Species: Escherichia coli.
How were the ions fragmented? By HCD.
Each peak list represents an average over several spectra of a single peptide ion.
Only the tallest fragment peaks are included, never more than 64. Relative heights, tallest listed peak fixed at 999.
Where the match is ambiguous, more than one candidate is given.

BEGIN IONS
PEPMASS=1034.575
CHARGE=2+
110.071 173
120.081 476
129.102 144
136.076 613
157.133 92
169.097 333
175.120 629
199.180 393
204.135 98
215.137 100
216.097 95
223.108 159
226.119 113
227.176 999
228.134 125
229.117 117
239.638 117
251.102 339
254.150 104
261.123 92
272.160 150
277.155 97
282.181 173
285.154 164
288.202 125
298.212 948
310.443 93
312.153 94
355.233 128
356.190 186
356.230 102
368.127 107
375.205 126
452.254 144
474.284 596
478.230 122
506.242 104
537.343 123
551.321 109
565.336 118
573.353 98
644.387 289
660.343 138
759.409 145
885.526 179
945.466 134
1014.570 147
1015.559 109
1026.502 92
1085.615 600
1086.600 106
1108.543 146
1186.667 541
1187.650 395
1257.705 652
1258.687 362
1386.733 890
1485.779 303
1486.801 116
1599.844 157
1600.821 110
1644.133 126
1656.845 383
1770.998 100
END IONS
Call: ILALGN[+0.9840]VEATAEQIAVWLR [99%]
PTMs: deamidation on N6; Chemical formula: C94H154N24O28; Calculated monoisotopic mass: 2067.1364 Da; Intensity explained: 55%; Protein: Uncharacterized protein YehS (yehS, P33355); Location: 24-42
Peak identities: {"y1": 175.12, "y2": 288.20, "y3": 474.28, "y4": 573.35, "y5": 644.39, "y7": 885.53, "y8": 1014.57, "y9": 1085.62, "y10": 1186.67, "y11": 1257.71, "y12": 1386.73, "y13": 1485.78, "y14": 1600.82, "b2": 227.18, "b3": 298.21, "b6-H2O": 565.34, "a2": 199.18, "internal-VE": 229.12, "internal-LALG": 355.23, "y8 M+1": 1015.56, "y10 M+1": 1187.65, "y13 M+1": 1486.80}